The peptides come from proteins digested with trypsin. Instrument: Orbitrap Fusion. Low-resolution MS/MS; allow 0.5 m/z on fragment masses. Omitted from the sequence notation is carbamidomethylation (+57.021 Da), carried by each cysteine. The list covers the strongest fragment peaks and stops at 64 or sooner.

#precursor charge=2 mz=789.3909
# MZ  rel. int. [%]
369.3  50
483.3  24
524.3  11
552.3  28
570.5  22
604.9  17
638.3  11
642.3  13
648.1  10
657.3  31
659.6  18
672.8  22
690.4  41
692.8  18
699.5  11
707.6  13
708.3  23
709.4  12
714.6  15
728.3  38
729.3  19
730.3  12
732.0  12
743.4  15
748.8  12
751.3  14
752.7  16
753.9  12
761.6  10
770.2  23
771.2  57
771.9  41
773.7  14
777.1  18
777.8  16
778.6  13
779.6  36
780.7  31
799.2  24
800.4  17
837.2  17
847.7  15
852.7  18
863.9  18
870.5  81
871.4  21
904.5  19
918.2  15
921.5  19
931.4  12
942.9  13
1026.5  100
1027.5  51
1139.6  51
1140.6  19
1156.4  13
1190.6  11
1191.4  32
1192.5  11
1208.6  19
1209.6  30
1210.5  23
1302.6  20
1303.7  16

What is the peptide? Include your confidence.
M[Oxidation]GAYLGVAAASSNPPR
Assignment confidence: firm

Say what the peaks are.
y3	369.3
y4	483.3
a5	524.3
b5	552.3
y12^2 or y5	570.5
y6	657.3
b7-H2O	690.4
b7	708.3
b7 isotope	709.4
y7	728.3
y7 isotope	729.3
b8	779.6
y8	799.2
y9	870.5
y9 isotope	871.4
b10	921.5
y11	1026.5
y11 isotope	1027.5
y12	1139.6
y12 isotope	1140.6
b13	1209.6
b13 isotope	1210.5
y13	1302.6
y13 isotope	1303.7

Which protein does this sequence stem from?
Cytosol aminopeptidase domain-containing protein (KP509_25G052500, A0A8T2RS95), residues 254 to 269.

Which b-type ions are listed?
b5, b7, b8, b10 and b13.

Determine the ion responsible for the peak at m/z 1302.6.
m/z 1302.6 is assigned as y13, that is, the last 13 residues (YLGVAAASSNPPR), charge 1+.